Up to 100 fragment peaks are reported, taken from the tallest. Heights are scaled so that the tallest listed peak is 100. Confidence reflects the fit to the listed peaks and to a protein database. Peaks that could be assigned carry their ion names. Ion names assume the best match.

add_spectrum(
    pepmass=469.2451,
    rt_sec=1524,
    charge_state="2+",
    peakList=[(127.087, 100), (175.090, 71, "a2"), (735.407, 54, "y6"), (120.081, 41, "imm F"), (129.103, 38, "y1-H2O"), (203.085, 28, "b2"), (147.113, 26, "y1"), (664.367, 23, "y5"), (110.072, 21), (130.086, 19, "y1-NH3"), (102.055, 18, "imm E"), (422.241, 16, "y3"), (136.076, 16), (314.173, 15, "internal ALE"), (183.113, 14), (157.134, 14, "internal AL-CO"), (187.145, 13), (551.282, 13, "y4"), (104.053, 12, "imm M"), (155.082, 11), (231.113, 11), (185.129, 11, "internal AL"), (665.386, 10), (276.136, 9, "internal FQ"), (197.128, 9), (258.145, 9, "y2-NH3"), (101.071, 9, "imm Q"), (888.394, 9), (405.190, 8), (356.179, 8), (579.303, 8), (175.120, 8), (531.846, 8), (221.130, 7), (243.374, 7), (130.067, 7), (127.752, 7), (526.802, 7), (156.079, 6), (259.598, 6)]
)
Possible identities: {"AMALEFQK": 0.99}
Modified residues: none | Calculated monoisotopic mass: 936.4739 Da | Intensity explained: 59% | Backbone bonds with an ion: 5 of 7 | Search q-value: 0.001 | Precursor neutral mass: 936.476 Da

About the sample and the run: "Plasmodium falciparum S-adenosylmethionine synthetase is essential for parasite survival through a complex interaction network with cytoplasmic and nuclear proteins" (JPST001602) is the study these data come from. Experimental condition: organism: Plasmodium falciparum; strain: NF54; extract: streptavidin pull-down of biotinylated proteins; method: nanoLC-MS/MS Orbitrap Exploris 480 DDA positive mode. Digestion was done with trypsin. The peptide ions were fragmented by HCD.